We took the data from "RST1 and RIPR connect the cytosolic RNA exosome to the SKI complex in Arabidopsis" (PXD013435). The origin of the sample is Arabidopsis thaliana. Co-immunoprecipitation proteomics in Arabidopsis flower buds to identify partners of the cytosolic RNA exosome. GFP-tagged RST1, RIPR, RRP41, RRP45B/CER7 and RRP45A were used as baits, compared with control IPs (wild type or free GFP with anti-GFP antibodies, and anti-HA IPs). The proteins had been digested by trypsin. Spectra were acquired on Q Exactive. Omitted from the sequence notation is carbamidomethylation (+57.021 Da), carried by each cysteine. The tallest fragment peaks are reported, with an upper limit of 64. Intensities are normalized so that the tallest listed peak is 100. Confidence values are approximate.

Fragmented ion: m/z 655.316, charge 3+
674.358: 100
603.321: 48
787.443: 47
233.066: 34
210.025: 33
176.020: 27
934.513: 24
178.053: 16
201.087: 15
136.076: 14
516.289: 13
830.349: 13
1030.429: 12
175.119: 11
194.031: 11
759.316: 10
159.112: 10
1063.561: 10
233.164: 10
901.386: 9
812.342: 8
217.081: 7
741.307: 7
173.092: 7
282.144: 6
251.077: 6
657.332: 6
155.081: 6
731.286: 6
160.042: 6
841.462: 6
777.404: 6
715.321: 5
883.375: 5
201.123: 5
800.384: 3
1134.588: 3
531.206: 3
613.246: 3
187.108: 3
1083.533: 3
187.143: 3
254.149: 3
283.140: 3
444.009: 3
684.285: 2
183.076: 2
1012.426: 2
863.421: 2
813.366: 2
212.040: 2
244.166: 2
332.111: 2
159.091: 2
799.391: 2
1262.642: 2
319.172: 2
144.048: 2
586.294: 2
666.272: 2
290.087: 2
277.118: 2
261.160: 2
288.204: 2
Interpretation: EAVDDTAGAAEFIASNNLR
Estimated confidence: confident
Modifications: none
Monoisotopic mass: 1962.9283 Da
Matched intensity: 63%
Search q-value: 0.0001
Species: Arabidopsis thaliana
Stretches of unproven order: E1-A2, V3-A7
Assignments:
674.358: 100 [y(6)]
603.321: 48 [y(5)]
787.443: 47 [y(7)]
233.066: 34 [?]
210.025: 33 [?]
176.020: 27 [?]
934.513: 24 [y(8)]
178.053: 16 [?]
201.087: 15 [b(2)]
136.076: 14 [?]
516.289: 13 [y(4)]
830.349: 13 [b(9)]
1030.429: 12 [b(11)]
175.119: 11 [y(1)]
194.031: 11 [?]
759.316: 10 [b(8)]
159.112: 10 [?]
1063.561: 10 [y(9)]
233.164: 10 [int FI-CO]
901.386: 9 [b(10)]
812.342: 8 [b(9)-H2O]
217.081: 7 [int DT]
741.307: 7 [b(8)-H2O]
173.092: 7 [a(2)]
282.144: 6 [b(3)-H2O]
251.077: 6 [?]
657.332: 6 [y(6)-NH3]
155.081: 6 [?]
731.286: 6 [?]
160.042: 6 [?]
841.462: 6 [?]
777.404: 6 [?]
715.321: 5 [?]
883.375: 5 [b(10)-H2O]
201.123: 5 [?]
800.384: 3 [?]
1134.588: 3 [y(10)]
531.206: 3 [?]
613.246: 3 [b(6)-H2O]
187.108: 3 [?]
1083.533: 3 [?]
187.143: 3 [?]
254.149: 3 [?]
283.140: 3 [?]
444.009: 3 [?]
684.285: 2 [b(7)-H2O]
183.076: 2 [b(2)-H2O]
1012.426: 2 [b(11)-H2O]
863.421: 2 [?]
813.366: 2 [?]
212.040: 2 [?]
244.166: 2 [?]
332.111: 2 [int DDT]
159.091: 2 [?]
799.391: 2 [?]
1262.642: 2 [y(12)]
319.172: 2 [?]
144.048: 2 [?]
586.294: 2 [y(5)-NH3]
666.272: 2 [?]
290.087: 2 [?]
277.118: 2 [int EF]
261.160: 2 [int FI]
288.204: 2 [y(2)]